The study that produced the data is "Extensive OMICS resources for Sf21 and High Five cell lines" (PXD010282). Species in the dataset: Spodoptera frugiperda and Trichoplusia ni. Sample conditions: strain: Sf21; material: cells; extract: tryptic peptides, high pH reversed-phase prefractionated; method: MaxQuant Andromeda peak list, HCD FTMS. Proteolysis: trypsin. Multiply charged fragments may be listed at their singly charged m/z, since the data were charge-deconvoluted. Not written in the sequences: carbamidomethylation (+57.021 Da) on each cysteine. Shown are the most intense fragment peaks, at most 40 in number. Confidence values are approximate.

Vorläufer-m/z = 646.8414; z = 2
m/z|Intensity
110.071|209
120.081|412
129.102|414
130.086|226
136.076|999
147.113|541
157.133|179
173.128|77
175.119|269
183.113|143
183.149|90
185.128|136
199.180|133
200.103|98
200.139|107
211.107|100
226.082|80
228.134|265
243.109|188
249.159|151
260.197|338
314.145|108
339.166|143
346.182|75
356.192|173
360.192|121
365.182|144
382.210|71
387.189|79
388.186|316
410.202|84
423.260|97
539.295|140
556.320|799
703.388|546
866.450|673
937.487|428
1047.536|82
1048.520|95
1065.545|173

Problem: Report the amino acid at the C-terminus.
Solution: Arginine (R).

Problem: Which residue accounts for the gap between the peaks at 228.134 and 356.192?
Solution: The residue matching the gap of 128.058 is glutamine (Q), residue mass 128.059.

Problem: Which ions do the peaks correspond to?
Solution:
| m/z | ion |
|---|---|
| 136.076 | Y immonium |
| 556.320 | y(5) |
| 866.450 | y(7) |
| 703.388 | y(6) |
| 937.487 | y(8) |
| 120.081 | F immonium |
| 175.119 | y(1) |
| 228.134 | b(2) |
| 243.109 | internal NQ |
| 356.192 | b(3) |
| 1065.545 | y(9) |
| 339.166 | b(3)-NH3 |
| 539.295 | y(5)-NH3 |
| 314.145 | internal NQA |
| 200.139 | a(2) |
| 211.107 | b(2)-NH3 |
| 200.103 | internal QA |
| 1048.520 | y(9)-NH3 |
| 410.202 | b(4)-NH3 |
| 346.182 | y(3) |
| 382.210 | internal PLNG |

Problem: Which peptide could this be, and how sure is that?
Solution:
1. LNQAYFPLNGR 99%